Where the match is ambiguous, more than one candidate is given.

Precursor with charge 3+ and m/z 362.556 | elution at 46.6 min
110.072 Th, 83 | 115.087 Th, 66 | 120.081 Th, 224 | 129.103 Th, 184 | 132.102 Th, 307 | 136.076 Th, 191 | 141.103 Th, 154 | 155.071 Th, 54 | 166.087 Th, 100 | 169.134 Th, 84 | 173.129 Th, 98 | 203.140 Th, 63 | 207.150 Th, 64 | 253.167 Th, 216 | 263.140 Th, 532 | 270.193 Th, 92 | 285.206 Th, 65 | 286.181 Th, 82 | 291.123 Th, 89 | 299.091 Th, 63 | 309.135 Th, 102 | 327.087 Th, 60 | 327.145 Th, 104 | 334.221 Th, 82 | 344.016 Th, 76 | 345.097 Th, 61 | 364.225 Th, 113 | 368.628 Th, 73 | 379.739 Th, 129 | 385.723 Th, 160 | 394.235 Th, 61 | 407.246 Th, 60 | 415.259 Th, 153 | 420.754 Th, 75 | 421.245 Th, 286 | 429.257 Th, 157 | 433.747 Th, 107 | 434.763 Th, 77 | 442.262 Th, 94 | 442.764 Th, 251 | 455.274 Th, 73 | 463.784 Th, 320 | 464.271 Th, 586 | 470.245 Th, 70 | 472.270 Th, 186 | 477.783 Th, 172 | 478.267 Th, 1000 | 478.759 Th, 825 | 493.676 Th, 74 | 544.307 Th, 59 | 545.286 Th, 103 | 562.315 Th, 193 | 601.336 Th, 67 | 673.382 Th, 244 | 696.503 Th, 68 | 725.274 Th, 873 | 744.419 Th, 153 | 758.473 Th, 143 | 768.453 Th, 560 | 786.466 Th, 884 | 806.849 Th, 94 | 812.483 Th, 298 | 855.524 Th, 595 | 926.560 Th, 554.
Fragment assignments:
132.102	y1
203.140	y2
285.206	b2
433.747	b7-NH3²⁺
442.262	b7²⁺
477.783	b8²⁺
545.286	b4
673.382	b5
758.473	a6
768.453	b6-H2O
786.466	b6
Leading candidate: RKMEKLPAL (confidence 99%)
Backbone bonds with an ion: 6 of 8
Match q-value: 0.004
Protein match: Probable ATP-dependent RNA helicase DDX60 (DDX60, Q8IY21)
Protein positions: 1122-1130
Species: Homo sapiens
Residues the ladder does not order: R1-K2, M3-E4

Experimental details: Sample organism: Homo sapiens. Recorded for this sample: material: primary tumor tissue (colon); clinical group: colorectal adenocarcinoma; extract: HLA class I peptides (W6/32 immunoprecipitation). Digestion protocol: none (no protease). The instrument used was Orbitrap Ascend.